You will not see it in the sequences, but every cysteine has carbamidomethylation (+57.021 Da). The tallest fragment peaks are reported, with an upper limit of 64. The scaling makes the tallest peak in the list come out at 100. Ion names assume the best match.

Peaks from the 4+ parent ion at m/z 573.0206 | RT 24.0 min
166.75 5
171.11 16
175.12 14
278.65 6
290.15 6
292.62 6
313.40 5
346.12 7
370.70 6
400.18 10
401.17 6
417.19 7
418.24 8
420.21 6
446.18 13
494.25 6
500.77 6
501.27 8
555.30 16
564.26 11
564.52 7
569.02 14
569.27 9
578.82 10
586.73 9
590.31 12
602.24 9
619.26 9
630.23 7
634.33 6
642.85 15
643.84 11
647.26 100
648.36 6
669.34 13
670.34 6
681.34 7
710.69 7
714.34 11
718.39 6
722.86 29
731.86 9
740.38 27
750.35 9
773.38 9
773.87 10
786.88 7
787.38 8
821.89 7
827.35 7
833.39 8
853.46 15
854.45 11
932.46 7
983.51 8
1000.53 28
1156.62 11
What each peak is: y1 at 175.12, y2 at 290.15, CGAG internal at 346.12, y6^2+ at 370.70, y3 at 418.24, b3 at 446.18, y8^2+ at 500.77, y8^2+ isotope at 501.27, y4 at 555.30, y10^2+ at 578.82, b11-H2O^2+ at 586.73, a5 at 619.26, b5-NH3 at 630.23, y12-NH3^2+ at 634.33, y12^2+ at 642.85, b5 at 647.26, y5 at 669.34, y13-NH3^2+ at 714.34, y13^2+ at 722.86, y6 at 740.38, y14^2+ at 773.38, b7-H2O at 827.35, y7 at 853.46, y8-NH3 at 983.51, y8 at 1000.53, y10 at 1156.62
Suggested sequence: RECSNPTCGAGVFLANHKDR, almost certain
Mods: only the fixed ones; Formula: C93H149N33O31S2; Monoisotopic mass: 2288.0539 Da; Explained intensity: 61%; Bonds covered: 14 of 19; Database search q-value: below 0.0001; Source protein: Ubiquitin-ribosomal protein eS31 fusion protein (RPS31, P05759); Protein positions: 119-138; Species: Saccharomyces cerevisiae; Neutral mass: 2288.053 Da; Order not fixed by the main ion series: R1-C3, S4-N5, G9-A10, G11-V12

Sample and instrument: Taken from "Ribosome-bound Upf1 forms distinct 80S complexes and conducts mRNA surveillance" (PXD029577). The sample material stems from Saccharomyces cerevisiae. Conditions of this sample: method: Orbitrap Fusion Lumos, C-terminal FLAG tag dataset. The digest was prepared with trypsin.